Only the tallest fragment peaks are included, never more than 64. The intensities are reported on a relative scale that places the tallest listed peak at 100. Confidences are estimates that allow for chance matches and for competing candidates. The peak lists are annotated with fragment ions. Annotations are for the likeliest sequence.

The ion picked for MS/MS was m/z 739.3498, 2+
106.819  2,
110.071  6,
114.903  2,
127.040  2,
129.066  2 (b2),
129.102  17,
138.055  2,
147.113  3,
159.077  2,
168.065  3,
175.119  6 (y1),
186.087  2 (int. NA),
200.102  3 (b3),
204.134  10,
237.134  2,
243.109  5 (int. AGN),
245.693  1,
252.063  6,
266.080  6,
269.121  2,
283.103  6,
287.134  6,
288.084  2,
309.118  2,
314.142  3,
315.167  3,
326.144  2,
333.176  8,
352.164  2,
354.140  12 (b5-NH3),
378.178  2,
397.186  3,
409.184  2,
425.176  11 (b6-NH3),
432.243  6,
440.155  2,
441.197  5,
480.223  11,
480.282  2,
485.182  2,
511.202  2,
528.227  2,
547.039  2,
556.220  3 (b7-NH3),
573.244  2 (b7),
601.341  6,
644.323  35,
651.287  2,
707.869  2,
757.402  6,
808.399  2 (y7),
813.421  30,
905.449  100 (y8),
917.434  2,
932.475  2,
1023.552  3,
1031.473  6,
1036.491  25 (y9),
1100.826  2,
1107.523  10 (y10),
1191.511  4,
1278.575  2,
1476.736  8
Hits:
* GAAGNAMPTSC[Carbamidomethyl]VSVR 99%
Mods: carbamidomethylation on C11 | Chemical formula: C58H100N20O21S2 | Share of listed intensity explained: 43% | Bonds covered: 7 of 14 | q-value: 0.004 | Source protein: UMOD/GP2/OIT3-like D8C domain-containing protein (NEMVEDRAFT_v1g239786, A7RPI5) | Location: 476-490 | Species: Nematostella vectensis | Measured neutral mass: 1476.685 Da | Order taken from the database: G1-A2, G4-N5, T9-V14

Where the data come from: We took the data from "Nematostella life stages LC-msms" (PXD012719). Sample source (organism): Nematostella vectensis. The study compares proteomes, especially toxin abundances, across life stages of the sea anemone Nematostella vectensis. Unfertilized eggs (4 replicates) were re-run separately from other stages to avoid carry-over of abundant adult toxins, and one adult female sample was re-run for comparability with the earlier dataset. Digested with trypsin. Source instrument: Q Exactive. Processing: isotope clusters collapsed and converted to charge 1; other peaks left as measured.